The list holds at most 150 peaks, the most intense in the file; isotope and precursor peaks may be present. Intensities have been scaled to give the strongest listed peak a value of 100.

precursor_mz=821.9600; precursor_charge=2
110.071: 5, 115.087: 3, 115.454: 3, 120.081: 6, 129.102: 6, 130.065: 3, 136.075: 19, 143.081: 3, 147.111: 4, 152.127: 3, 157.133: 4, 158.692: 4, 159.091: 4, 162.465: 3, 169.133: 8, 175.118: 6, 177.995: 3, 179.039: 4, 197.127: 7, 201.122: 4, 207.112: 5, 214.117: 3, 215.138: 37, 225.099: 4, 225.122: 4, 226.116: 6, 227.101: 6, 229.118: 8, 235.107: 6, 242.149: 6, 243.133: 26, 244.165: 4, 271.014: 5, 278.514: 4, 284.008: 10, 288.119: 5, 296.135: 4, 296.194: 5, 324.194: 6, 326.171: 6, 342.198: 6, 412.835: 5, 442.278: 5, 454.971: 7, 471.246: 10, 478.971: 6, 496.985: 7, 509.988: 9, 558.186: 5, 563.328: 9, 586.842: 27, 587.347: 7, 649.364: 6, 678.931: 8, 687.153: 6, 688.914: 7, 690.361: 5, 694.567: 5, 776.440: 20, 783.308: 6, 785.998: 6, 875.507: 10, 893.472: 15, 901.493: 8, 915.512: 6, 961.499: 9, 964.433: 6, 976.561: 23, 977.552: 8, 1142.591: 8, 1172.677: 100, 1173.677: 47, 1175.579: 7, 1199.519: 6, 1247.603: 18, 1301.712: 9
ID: EIVEPVTVNVFLQR (99%)
PTMs: none | Formula: C75H123N19O22 | Monoisotopic mass: 1641.9090 Da | Source protein: Transcription factor RelB (RELB, Q01201) | Residues: 370-383 | Protein's organism: Homo sapiens
Marked peaks:
- 120.081: immonium F
- 169.133: int. PV-CO
- 175.118: y(1)
- 197.127: int. PV
- 201.122: int. VT
- 214.117: int. VN
- 215.138: a(2)
- 225.122: b(2)-H2O
- 227.101: int. EP
- 229.118: int. VE
- 242.149: int. LQ
- 243.133: b(2)
- 324.194: b(3)-H2O
- 326.171: int. VEP
- 342.198: b(3)
- 471.246: b(4)
- 563.328: y(4)
- 586.842: y(10)^2
- 587.347: y(10)^2 iso1
- 776.440: y(6)
- 875.507: y(7)
- 976.561: y(8)
- 1172.677: y(10)
- 1173.677: y(10) iso1
- 1301.712: y(11)

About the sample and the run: Organism of origin: Homo sapiens. The experiment used HCD for fragmentation.